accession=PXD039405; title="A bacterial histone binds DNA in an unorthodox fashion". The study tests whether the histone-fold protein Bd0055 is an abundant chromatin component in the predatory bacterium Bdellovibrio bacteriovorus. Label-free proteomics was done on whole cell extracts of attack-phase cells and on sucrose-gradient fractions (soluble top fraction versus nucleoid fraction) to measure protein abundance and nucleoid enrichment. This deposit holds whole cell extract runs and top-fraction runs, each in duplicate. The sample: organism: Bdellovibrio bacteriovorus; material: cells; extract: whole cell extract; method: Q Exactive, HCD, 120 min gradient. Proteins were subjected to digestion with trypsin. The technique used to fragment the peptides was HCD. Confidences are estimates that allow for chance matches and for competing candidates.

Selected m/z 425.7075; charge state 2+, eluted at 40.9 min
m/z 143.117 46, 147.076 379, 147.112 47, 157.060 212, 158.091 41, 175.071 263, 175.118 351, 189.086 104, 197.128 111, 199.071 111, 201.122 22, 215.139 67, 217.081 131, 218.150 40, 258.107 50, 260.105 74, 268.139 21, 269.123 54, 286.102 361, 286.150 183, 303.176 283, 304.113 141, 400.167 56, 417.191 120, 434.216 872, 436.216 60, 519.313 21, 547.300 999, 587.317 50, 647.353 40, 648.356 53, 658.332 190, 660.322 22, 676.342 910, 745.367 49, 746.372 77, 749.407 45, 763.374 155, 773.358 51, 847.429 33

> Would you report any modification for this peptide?
No.

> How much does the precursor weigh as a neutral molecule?
849.400 Da, from (m/z − 1.00728) × 2.

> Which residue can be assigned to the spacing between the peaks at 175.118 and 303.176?
They sit 128.058 apart, and that matches glutamine (Q) (residue mass 128.059).

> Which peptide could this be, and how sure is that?
1. SSEIMQR (99%)

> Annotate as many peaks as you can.
547.300: y(4)
676.342: y(5)
434.216: y(3)
147.076: a(2)
286.102: b(3)-H2O
175.118: y(1)
303.176: y(2)
175.071: b(2)
157.060: b(2)-H2O
658.332: y(5)-H2O
286.150: y(2)-NH3
763.374: y(6)
304.113: b(3)
217.081: int. SE
199.071: int. SE-H2O
189.086: int. SE-CO
260.105: int. MQ
745.367: y(6)-H2O
158.091: y(1)-NH3

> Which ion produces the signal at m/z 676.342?
m/z 676.342 represents y(5), namely the last 5 residues (EIMQR), charge 1+.

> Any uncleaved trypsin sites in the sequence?
It has none.

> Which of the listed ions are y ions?
y1, y2, y3, y4, y5 and y6.

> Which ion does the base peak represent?
Peak m/z 547.300 -> y(4): the last 4 residues (IMQR), charge 1+.